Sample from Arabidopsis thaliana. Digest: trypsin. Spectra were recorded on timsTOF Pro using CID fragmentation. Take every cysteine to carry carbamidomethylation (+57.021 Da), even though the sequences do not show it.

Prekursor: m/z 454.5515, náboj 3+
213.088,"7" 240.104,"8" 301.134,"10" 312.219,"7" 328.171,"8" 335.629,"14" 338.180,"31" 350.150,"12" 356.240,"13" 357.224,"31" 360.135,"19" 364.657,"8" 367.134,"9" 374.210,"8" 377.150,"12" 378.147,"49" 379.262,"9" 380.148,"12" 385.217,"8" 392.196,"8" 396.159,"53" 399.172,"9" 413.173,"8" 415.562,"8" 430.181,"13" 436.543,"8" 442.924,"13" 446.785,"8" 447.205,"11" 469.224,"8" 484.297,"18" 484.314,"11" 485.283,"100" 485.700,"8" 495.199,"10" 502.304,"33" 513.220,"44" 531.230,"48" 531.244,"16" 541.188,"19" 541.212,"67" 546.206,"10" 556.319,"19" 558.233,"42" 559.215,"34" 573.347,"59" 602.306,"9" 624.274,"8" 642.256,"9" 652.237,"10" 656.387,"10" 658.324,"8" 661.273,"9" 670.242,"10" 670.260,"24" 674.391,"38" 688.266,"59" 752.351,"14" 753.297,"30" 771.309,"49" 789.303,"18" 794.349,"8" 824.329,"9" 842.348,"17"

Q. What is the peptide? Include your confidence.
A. EEHYETAQQVK [near certain, 99%]

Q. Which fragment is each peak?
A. 485.283: y4-NH3, 541.212: b4-H2O, 573.347: y5, 688.266: b5, 396.159: b3, 771.309: b6-H2O, 378.147: b3-H2O, 531.230: a4, 674.391: y6, 559.215: b4, 502.304: y4, 357.224: y3-NH3, 556.319: y5-NH3, 484.297: y4-H2O, 789.303: b6, 842.348: b7-H2O, 335.629: b5-H2O++, 670.242: b5-H2O, 656.387: y6-H2O, 485.700: b8-H2O++